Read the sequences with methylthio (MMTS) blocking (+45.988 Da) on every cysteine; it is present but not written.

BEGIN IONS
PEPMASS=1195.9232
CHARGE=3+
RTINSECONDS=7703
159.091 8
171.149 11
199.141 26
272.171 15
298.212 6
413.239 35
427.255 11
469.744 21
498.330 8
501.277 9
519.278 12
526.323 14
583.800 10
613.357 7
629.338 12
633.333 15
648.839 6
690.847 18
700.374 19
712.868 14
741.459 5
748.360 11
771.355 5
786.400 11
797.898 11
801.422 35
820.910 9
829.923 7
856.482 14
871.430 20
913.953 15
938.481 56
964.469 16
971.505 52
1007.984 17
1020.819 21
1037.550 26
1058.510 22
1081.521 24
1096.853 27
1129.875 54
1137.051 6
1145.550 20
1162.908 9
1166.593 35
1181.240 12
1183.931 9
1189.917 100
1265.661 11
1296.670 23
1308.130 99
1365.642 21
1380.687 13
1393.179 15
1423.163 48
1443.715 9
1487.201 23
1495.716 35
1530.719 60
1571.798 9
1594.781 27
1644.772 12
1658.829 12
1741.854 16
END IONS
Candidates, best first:
#1 VVVDISKDDPEVQFSWFVDDVEVHTAQTQPR | 99%
Mods: none
Intensity explained: 93%
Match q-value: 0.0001
Precursor neutral mass: 3584.748 Da
Peptide ends: one end was not made by the enzyme
Residues whose order the peaks leave open: P10-V12, T28-Q29, P30-R31
Peak labels: 272.17 is y2+ | 501.28 is y4+ | 629.34 is y5+ | 700.37 is y6+ | 801.42 is y7+ | 938.48 is y8+ | 469.74 is y8++ | 1037.55 is y9+ | 519.28 is y9++ | 1166.59 is y10+ | 583.80 is y10++ | 1265.66 is y11+ | 633.33 is y11++ | 1380.69 is y12+ | 690.85 is y12++ | 1495.72 is y13+ | 748.36 is y13++ | 1594.78 is y14+ | 797.90 is y14++ | 1741.85 is y15+ | 871.43 is y15++ | 964.47 is y16++ | 1007.98 is y17++ | 1081.52 is y18++ | 1145.55 is y19++ | 1308.13 is y22++ | 1365.64 is y23++ | 1423.16 is y24++ | 1487.20 is y25++ | 1530.72 is y26++ | 1644.77 is y28++ | 1096.85 is y28+++ | 1129.88 is y29+++ | 199.14 is b2+ | 298.21 is b3+ | 413.24 is b4+ | 526.32 is b5+ | 613.36 is b6+ | 856.48 is b8+ | 971.51 is b9+ | 1296.67 is b12+ | 648.84 is b12++ | 712.87 is b13++ | 1571.80 is b14+ | 786.40 is b14++ | 1658.83 is b15+ | 829.92 is b15++ | 1393.18 is b24++ | 820.91 is b15-H2O++ | 913.95 is b16-H2O++ | 171.15 is a2+ | 498.33 is a5+ | 1189.92 is parent-H2O+++ | 427.26 is int VVDI | 159.09 is imm(W)

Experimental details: The proteins had been digested by trypsin. For these measurements the instrument was LTQ Orbitrap Elite.